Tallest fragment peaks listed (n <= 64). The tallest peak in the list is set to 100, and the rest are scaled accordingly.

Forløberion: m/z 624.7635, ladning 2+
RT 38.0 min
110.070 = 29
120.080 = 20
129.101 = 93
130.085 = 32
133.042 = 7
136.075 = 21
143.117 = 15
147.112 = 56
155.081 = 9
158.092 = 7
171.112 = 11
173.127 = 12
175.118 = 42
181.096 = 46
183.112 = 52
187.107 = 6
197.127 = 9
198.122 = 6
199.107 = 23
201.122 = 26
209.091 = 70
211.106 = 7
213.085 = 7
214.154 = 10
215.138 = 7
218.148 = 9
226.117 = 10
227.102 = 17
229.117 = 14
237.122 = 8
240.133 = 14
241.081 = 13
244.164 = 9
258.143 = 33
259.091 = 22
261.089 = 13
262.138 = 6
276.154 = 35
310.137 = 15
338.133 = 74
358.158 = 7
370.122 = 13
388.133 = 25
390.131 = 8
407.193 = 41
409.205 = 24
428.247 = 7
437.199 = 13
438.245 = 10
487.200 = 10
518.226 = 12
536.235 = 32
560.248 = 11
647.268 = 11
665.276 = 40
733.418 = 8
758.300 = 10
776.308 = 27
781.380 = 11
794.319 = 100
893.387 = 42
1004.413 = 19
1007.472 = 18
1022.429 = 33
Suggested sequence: EPEVEEEMEK
ID confidence: confident, 99%
Runners-up: none found
Mods: none
Theoretical neutral mass: 1247.5227 Da
Matched intensity: 67%
Taxon: Homo sapiens
Order taken from the database: none
What each peak is: y1 at 147.112, y2 at 276.154, y3 at 407.193, y4 at 536.235, y5 at 665.276, y6 at 794.319, y7 at 893.387, y8 at 1022.429, y9²⁺ at 560.248, b2 at 227.102, y1-H2O at 129.101, y1-NH3 at 130.085, y2-H2O at 258.143, y4-H2O at 518.226, y5-H2O at 647.268, y6-H2O at 776.308, y8-H2O at 1004.413, b2-H2O at 209.091, b3-H2O at 338.133, b4-H2O at 437.199, a2 at 199.107, int(EV-CO) at 201.122, int(EV-H2O) at 211.106, int(EV) at 229.117, int(EE-H2O) at 241.081, int(EE) at 259.091, int(EM) at 261.089, int(EVE) at 358.158, int(EEE-H2O) at 370.122, int(EEE) at 388.133, int(EEM) at 390.131, int(EVEE) at 487.200

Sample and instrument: The origin of the sample is Homo sapiens. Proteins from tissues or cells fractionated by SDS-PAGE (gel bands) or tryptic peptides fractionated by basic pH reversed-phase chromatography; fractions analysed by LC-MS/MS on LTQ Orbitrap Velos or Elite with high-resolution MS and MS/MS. The protein sample was treated with trypsin for digestion. Ion dissociation was performed by HCD.